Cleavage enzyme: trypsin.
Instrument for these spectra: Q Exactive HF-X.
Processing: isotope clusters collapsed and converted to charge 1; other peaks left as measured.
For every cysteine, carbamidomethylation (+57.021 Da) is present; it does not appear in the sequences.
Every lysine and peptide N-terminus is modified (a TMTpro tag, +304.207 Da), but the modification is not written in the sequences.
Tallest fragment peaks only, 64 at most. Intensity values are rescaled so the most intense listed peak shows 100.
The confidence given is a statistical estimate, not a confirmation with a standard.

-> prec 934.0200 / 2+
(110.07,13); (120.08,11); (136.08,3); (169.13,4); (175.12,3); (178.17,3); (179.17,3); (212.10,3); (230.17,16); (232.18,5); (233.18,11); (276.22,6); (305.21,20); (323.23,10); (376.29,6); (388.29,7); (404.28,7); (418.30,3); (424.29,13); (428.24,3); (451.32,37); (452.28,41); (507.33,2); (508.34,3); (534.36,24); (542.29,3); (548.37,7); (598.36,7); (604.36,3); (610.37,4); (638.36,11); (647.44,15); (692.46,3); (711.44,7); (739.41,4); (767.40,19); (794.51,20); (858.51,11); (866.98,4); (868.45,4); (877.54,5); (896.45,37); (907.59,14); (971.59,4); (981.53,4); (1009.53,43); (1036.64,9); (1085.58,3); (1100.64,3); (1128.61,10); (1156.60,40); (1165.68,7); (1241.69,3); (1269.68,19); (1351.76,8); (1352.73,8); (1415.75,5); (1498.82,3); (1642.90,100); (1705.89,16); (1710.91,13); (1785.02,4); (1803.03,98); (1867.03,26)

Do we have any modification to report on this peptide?
Reportable modification: yes; oxidation on M8.

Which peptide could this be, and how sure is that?
* FWEELFLM[Oxidation]K - high

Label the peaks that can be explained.
120.08 [immonium F] | 305.21 [whole tag] | 424.29 [a_1] | 451.32 [y_1] | 452.28 [b_1] | 534.36 [y_2-CH4SO] | 598.36 [y_2] | 610.37 [a_2] | 638.36 [b_2] | 647.44 [y_3-CH4SO] | 711.44 [y_3] | 739.41 [a_3] | 767.40 [b_3] | 794.51 [y_4-CH4SO] | 858.51 [y_4] | 868.45 [a_4] | 896.45 [b_4] | 907.59 [y_5-CH4SO] | 971.59 [y_5] | 981.53 [a_5] | 1009.53 [b_5] | 1036.64 [y_6-CH4SO] | 1100.64 [y_6] | 1128.61 [a_6] | 1156.60 [b_6] | 1165.68 [y_7-CH4SO] | 1241.69 [a_7] | 1269.68 [b_7] | 1351.76 [y_8-CH4SO] | 1352.73 [b_8-CH4SO] | 1415.75 [y_8] | 1867.03 [parent]

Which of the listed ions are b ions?
b1, b2, b3, b4, b5, b6 and b7.

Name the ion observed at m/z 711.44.
For m/z 711.44, the assignment is y_3: the last 3 residues (LMK), charge 1+.

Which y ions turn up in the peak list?
y1, y2, y3, y4, y5, y6 and y8.